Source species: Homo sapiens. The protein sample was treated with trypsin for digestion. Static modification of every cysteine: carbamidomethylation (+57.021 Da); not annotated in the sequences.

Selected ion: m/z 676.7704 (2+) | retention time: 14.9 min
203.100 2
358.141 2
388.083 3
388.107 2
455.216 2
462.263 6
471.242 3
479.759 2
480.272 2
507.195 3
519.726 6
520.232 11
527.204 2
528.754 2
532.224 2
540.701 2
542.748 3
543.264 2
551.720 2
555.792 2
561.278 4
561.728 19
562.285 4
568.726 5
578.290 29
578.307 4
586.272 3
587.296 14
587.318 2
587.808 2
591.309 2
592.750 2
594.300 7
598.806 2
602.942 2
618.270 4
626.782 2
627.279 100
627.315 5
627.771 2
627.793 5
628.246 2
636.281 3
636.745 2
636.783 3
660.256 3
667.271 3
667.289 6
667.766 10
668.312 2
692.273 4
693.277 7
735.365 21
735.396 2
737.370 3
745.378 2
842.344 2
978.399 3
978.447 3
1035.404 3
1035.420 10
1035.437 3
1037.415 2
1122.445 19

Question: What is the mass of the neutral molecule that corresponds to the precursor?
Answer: The expression (m/z − 1.00728) × 2 evaluates to 1351.526 Da.

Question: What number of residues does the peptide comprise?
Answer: Peptide length = 12 residues.

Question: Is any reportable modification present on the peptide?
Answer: Yes, phosphorylation on Y5.

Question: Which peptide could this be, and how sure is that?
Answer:
  TESGY[+79.9663]GSESSLR (very high, 99%)

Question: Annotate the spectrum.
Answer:
735.37 y7
1122.45 y10
561.73 y10^2+
1035.42 y9
667.77 precursor-18^2+
462.26 y4
627.79 precursor-98^2+
978.40 y8
591.31 y5
203.10 a2

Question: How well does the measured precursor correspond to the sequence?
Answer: Against the calculated m/z of 676.7719, the error is -2.3 ppm.

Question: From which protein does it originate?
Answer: Ceramide transfer protein (CERT1, Q9Y5P4), residues 117 to 128.

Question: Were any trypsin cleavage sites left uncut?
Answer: Count: 0.

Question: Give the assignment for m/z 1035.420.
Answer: Peak at m/z 1035.420, assigned y9: the last 9 residues (GYGSESSLR), charge 1+.